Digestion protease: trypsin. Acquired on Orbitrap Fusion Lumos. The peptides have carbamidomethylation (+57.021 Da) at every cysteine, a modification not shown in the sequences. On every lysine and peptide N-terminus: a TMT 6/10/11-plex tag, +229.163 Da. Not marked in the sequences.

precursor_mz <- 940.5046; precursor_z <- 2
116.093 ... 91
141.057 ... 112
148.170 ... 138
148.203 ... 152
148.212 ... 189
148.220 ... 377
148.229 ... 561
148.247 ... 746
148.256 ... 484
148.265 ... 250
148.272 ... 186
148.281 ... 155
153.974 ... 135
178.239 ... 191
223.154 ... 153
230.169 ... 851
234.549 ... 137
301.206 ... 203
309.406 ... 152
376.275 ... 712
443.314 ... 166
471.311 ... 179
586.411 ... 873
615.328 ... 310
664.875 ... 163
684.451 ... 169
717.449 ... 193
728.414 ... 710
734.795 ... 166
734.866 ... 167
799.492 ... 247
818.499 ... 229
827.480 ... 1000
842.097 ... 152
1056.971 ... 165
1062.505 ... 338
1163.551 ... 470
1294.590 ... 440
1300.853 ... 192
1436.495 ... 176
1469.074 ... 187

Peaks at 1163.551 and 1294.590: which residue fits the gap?
The gap comes to 131.039. The residue that fits is methionine (M), residue mass 131.040.

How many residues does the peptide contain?
It has 13 residues.

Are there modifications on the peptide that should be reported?
No reportable modification.

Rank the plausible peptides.
AGLNCSTETMPIK - 99%

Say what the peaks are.
586.411 [y3] | 230.169 [whole tag] | 376.275 [y1] | 1163.551 [b9] | 1294.590 [b10] | 1062.505 [b8] | 818.499 [y5] | 301.206 [b1] | 717.449 [y4] | 471.311 [b3] | 443.314 [a3]

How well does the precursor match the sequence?
Using the theoretical m/z of 940.5047, one obtains an error of -0.1 ppm.

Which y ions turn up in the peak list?
y1, y3, y4 and y5.

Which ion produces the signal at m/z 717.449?
m/z 717.449 is due to y4, that is, the last 4 residues (MPIK), charge 1+.